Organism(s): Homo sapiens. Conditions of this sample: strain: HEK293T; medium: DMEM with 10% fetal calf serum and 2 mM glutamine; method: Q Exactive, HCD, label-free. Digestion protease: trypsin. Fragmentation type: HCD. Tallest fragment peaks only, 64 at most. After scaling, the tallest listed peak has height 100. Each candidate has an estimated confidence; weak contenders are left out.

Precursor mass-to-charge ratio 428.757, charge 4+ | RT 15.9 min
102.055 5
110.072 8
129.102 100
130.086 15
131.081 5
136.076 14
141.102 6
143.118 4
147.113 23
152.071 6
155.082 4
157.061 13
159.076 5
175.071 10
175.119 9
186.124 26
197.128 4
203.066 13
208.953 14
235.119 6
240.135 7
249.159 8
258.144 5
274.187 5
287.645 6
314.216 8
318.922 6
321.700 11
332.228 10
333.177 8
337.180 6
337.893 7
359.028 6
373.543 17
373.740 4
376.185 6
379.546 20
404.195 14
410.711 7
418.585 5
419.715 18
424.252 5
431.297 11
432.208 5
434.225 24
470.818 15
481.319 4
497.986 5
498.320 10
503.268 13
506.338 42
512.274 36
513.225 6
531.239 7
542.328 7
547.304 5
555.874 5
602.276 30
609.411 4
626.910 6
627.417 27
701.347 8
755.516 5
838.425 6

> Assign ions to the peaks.
147.113 (y1), 332.228 (y3), 431.297 (y4), 627.417 (y6), 314.216 (y6^2+), 755.516 (y7), 470.818 (y9^2+), 506.338 (y10^2+), 337.893 (y10^3+), 555.874 (y11^2+), 626.910 (y13^2+), 542.328 (y16^3+), 203.066 (b2), 531.239 (b5), 602.276 (b6), 701.347 (b7), 129.102 (y1-H2O), 130.086 (y1-NH3), 513.225 (b5-H2O), 175.071 (a2), 424.252 (parent-H2O^4+), 102.055 (Imm-E)

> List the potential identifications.
SDEKAAVAGKKPVVGKK
Reliability: 99%
Also possible: none close

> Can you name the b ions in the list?
b2, b5, b6 and b7.

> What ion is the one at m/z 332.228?
What appears at m/z 332.228 is y3, namely the last 3 residues (GKK), charge 1+.